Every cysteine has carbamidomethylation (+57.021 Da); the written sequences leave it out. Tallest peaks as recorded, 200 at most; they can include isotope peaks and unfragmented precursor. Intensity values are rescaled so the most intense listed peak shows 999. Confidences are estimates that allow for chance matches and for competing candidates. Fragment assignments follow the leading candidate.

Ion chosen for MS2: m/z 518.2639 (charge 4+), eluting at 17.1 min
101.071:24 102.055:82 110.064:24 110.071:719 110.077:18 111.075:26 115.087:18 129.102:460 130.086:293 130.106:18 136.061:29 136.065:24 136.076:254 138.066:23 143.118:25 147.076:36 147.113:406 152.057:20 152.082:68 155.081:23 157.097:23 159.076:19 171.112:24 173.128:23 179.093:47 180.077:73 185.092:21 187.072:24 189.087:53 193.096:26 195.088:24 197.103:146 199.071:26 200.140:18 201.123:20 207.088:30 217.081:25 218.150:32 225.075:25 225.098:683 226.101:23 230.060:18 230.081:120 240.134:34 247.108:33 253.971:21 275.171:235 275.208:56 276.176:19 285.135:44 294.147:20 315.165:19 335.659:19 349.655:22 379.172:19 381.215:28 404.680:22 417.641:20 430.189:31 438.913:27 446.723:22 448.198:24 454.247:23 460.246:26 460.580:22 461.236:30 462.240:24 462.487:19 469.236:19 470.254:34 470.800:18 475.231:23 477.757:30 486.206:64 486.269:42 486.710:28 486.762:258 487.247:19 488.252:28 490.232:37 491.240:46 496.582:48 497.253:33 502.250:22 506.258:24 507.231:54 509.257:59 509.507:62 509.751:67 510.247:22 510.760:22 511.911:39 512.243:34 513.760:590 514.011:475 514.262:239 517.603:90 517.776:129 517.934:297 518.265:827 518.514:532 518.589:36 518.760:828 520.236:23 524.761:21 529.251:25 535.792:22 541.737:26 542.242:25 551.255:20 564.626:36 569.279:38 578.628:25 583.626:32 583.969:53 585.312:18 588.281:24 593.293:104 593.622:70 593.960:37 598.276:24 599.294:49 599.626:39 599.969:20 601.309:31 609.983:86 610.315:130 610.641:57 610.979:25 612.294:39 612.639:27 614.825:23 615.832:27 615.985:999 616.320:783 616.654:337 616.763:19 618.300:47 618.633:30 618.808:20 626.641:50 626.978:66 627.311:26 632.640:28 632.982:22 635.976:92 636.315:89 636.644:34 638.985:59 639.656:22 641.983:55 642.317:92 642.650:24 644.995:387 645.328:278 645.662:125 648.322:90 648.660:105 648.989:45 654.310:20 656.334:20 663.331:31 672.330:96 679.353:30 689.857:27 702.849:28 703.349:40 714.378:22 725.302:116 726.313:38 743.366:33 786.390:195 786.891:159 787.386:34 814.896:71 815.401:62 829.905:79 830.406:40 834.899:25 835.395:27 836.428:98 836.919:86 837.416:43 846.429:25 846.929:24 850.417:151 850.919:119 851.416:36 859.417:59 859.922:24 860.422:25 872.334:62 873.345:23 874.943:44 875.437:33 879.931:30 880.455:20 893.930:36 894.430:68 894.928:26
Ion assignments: 147.113 y1 +K | 218.150 y2 +A | 275.171 y3 +G | 461.236 y5 +AD | 446.723 y9++ | 569.279 y12++ +STG | 846.429 y17++ | 564.626 y17+++ | 874.943 y18++ +G | 615.985 y19+++ +P | 462.240 y19++++ | 644.995 y20+++ +S | 225.098 b2 +HS | 379.172 b4 +PG | 510.760 b10++ | 599.294 b18+++ | 618.300 b19+++ +G | 641.983 b20+++ +A | 129.102 y1-H2O | 130.086 y1-NH3 | 200.140 y2-H2O | 201.123 y2-NH3 | 207.088 b2-H2O | 502.250 b10-NH3++ | 197.103 a2 | 513.760 precursor-H2O++++ | 514.011 precursor-NH3++++ | 518.265 precursor++++ | 155.081 internal-PG | 157.097 internal-SP-CO | 159.076 internal-TG | 185.092 internal-SP | 187.072 internal-AD | 189.087 internal-ST | 110.071 imm. H | 111.075 imm. H isotope | 130.106 y1-H2O isotope | 226.101 b2 isotope | 276.176 y3 isotope | 462.487 y19++++ isotope | 514.262 precursor-NH3++++ isotope | 518.514 precursor++++ isotope | 518.760 precursor++++ 2nd isotope | 599.626 b18+++ isotope | 616.320 y19+++ isotope | 616.654 y19+++ 2nd isotope | 618.633 b19+++ isotope | 642.317 b20+++ isotope | 642.650 b20+++ 2nd isotope | 645.328 y20+++ isotope | 645.662 y20+++ 2nd isotope | 846.929 y17++ isotope
Best hit: HSPGPTRTVSTGTSRSADGAK
P(correct): 90%
Chemical formula: C83H140N30O32
Calculated monoisotopic mass: 2069.0250 Da
Error: +0.7 ppm
Precursor neutral mass: 2069.026 Da
Residues the ladder does not order: P5-V9, T11-G12, T13-S16, A17-D18

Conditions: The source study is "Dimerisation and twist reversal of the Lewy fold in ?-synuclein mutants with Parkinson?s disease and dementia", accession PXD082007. The sample was obtained from Homo sapiens. Experimental condition: material: brain; extract: sarkosyl-insoluble fraction; method: label-free LC-MS/MS, Q Exactive Plus. Protease: trypsin. Fragmentation was done with HCD.